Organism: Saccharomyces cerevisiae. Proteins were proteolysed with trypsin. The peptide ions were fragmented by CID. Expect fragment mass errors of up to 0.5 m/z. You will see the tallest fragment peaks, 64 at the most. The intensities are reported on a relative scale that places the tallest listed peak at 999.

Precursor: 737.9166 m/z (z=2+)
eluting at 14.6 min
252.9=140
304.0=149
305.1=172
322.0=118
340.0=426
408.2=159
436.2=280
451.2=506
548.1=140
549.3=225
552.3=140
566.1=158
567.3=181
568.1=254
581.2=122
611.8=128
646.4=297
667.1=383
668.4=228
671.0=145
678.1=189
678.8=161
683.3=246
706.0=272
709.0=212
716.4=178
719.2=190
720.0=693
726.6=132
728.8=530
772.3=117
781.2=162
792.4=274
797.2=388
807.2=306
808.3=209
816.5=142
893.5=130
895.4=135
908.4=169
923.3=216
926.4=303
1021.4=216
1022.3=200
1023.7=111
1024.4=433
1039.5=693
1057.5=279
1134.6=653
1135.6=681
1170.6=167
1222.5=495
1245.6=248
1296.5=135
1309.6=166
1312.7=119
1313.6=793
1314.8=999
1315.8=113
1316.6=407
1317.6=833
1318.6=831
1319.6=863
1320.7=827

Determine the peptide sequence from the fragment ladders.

The neutral mass is 1473.819 Da for the 2+ precursor at m/z 737.9166.

y ladder from the C-terminus, baseline water + proton = 19.018:
y1 451.2: +432.2 = K(+304.21)
y2 552.3: +101.1 = T
y3 683.3: +131.0 = M
y4 797.2: +113.9 = N
y5 926.4: +129.2 = E
y6 1039.5: +113.1 = L/I
Subtract the last y ion from the whole peptide (MH+): 435.3 = M with the terminal +304.21

Reading from the N-terminal end, the b series starts at a proton (1.007):
b1 436.2: +435.2 = M with the terminal +304.21
b2 549.3: +113.1 = L/I
b4 792.4: +243.1 = a mass that would fit D + Q, or E + N, or G + W, or R + S
b5 923.3: +130.9 = M
b6 1024.4: +101.1 = T
Last b ion to MH+ minus water: 432.4 = K(+304.21)

Peptide: [iTRAQ8plex]-MIENMTK[iTRAQ8plex] | calculated mass: 1473.814 Da. Telling L from I takes more than these masses.

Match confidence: almost certain
Peak identities: 408.2 -> a_1, 436.2 -> b_1, 451.2 -> y_1, 549.3 -> b_2, 552.3 -> y_2, 683.3 -> y_3, 728.8 -> precursor-H2O(2+), 792.4 -> b_4, 797.2 -> y_4, 895.4 -> a_5, 908.4 -> y_5-H2O, 923.3 -> b_5, 926.4 -> y_5, 1021.4 -> y_6-H2O, 1024.4 -> b_6, 1039.5 -> y_6